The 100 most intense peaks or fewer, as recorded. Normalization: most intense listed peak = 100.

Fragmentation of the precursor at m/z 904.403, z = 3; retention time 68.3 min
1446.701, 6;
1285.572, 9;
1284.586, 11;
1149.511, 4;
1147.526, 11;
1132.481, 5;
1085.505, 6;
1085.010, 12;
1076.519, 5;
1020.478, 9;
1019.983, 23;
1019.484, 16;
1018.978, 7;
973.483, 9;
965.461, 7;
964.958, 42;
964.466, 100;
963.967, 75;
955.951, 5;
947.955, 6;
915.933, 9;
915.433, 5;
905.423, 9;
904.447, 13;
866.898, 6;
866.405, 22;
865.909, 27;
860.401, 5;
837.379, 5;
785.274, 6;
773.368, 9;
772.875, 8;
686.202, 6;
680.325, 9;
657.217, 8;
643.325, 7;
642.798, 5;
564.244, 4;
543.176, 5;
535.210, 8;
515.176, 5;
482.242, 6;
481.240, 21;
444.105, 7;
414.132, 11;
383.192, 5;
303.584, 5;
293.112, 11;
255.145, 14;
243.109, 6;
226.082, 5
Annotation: [(964.466, "y16^2 13C"), (963.967, "y16^2"), (865.909, "y14^2"), (1019.983, "y17-17^2 13C"), (866.405, "y14^2 13C"), (481.240, "y4"), (1019.484, "y17-17^2"), (255.145, "y2"), (1085.010, "y18^2"), (293.112, "internal YE"), (414.132, "b3"), (1284.586, "y10"), (1147.526, "y9"), (915.933, "y15^2 13C"), (973.483, "y8"), (1020.478, "y17-17^2 13C2"), (535.210, "internal YENQ"), (772.875, "y12^2"), (657.217, "b5"), (444.105, "internal C[Trioxidation]YE"), (482.242, "y4 13C"), (1085.505, "y18^2 13C"), (243.109, "internal NQ"), (785.274, "b6"), (515.176, "a4"), (383.192, "internal PVGE"), (642.798, "y10^2"), (543.176, "b4"), (860.401, "y7"), (915.433, "y15^2")]
Proposed sequence: VC[Trioxidation]YENQPVGEFIHC[Propionamide]LQNHPEHV
Confidence: 85%
Mods: trioxidation on C2 and propionamide on C14
Molecular formula: C117H171N33O38S2
Share of listed intensity explained: 73%
Bonds covered: 13 of 21
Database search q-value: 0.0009
Source protein: Glycerol-3-phosphate dehydrogenase [NAD(+)], cytoplasmic (GPD1, Q5EA88)
Protein's organism: Bos taurus
Neutral mass: 2710.187 Da
Order not fixed by the main ion series: V1-Y3, G9-E10, F11-I12, Q16-H18, P19-E20, H21-V22

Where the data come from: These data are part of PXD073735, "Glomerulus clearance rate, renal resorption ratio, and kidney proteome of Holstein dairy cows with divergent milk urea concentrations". Species: Bos taurus. The sample: strain: German Holstein; material: kidney cortex and medulla; medium: total mixed ration, 15% crude protein. Protease for the digest: trypsin. Instrument = Q Exactive HF.